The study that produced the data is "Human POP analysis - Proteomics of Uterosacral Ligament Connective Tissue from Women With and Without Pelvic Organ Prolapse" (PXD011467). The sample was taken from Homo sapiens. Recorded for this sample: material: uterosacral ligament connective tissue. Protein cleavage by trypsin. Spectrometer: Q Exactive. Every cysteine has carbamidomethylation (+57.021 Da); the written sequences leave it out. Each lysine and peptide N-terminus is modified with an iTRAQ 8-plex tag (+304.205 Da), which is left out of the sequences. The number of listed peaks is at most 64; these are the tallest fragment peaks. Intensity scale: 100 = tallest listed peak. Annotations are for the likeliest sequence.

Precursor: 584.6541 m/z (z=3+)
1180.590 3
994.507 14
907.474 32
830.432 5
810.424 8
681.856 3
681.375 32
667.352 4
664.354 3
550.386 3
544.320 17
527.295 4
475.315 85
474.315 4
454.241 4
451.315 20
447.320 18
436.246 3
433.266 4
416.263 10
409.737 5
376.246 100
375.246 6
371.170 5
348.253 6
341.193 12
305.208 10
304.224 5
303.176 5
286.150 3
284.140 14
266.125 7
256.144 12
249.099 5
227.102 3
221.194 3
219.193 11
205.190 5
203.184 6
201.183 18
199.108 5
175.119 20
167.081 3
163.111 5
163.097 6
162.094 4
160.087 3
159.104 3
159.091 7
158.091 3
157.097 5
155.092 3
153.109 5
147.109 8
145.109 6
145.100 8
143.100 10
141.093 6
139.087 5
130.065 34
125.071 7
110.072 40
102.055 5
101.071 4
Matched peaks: immonium Q at 101.07; immonium E at 102.06; immonium H at 110.07; y1-NH3 at 158.09; immonium W at 159.09; y1 at 175.12; internal PE-CO at 199.11; internal PE at 227.10; internal PW-CO at 256.14; internal HQ at 266.13; internal PW at 284.14; y2-NH3 at 286.15; y2 at 303.18; y5^2 at 341.19; a1 at 348.25; internal PWS at 371.17; b1 at 376.25; y3 at 416.26; a2 at 447.32; y7^2 at 454.24; b2 at 475.32; y4-NH3 at 527.30; y4 at 544.32; y5-NH3 at 664.35; y5 at 681.38; y6 at 810.42; y7 at 907.47; y8 at 994.51; y9 at 1180.59
Match: AVPWSPEHQLQR
Match probability: 99%
Also possible: none in contention
Modified residues: only the fixed ones
Chemical formula: C72[13C]7H122N23[15N]O21
Calculated monoisotopic mass: 1750.9422 Da
Error: -1.0 ppm
Explained intensity: 67%
Backbone bonds with an ion: 11 of 11
Protein: Amine oxidase [copper-containing] 3 (AOC3, Q16853)
Location: 550-561